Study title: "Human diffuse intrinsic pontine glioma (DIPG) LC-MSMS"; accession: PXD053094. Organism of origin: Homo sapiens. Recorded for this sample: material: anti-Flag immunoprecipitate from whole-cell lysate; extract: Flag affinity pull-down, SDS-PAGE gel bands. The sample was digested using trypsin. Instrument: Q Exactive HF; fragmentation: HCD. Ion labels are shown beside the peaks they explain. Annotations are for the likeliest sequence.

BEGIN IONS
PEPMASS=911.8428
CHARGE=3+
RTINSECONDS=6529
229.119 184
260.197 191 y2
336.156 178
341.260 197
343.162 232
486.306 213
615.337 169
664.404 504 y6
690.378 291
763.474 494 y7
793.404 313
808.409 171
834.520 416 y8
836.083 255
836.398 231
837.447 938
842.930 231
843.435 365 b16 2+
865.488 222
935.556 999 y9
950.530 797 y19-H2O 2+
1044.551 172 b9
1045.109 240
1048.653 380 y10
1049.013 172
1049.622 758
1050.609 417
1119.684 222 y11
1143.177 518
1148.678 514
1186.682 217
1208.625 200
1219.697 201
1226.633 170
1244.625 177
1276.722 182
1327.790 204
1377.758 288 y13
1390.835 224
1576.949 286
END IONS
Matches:
* QKYEPLGLDAAGIEEAITAVGSFILK | probable, 90%
Modified residues: none | Elemental formula: C125H201N29O39 | Matched intensity: 37% | Cleavages seen: 9 of 25 | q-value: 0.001 | Protein: Anaphase-promoting complex subunit 4 (ANAPC4, Q9UJX5) | Residues: 374-399 | Organism: Homo sapiens | Precursor neutral mass: 2732.507 Da | Residues the ladder does not order: Q1-D9, A10-I13, G21-I24, L25-K26